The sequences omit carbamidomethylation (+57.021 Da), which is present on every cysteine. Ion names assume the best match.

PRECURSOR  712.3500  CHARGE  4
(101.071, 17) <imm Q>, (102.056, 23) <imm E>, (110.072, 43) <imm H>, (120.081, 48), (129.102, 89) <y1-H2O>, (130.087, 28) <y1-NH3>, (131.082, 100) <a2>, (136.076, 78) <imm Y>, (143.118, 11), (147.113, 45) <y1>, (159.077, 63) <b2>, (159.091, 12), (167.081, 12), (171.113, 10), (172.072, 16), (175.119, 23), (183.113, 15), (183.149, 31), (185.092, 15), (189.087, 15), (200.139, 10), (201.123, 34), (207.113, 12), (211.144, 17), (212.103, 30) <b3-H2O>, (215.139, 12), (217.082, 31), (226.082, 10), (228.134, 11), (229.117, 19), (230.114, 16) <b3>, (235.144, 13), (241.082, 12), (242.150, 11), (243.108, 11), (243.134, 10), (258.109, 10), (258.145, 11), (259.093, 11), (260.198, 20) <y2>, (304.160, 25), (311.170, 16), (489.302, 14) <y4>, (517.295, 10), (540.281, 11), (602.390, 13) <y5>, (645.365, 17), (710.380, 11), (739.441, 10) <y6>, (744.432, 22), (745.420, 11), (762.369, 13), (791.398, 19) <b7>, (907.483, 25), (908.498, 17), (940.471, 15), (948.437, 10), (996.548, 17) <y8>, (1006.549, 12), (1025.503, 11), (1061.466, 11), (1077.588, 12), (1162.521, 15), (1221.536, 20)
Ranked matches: {"SAAYERLEN[+0.9840]TEDIEEVEQHIQTIK": "60%", "SAAYERLENTEDIEEVEQHIQTIK isolated at M+1": "30%"}
From protein: Lysosomal cobalamin transport escort protein LMBD1 (LMBRD1, Q9NUN5)
Neutral mass: 2845.371 Da

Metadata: Sample species: Homo sapiens. The sample: material: primary fibroblasts; treatment: interleukin 1-beta; extract: cytoplasmic fraction; method: Q Exactive, data-dependent, label-free. Cleaved with trypsin. MS/MS fragmentation: HCD.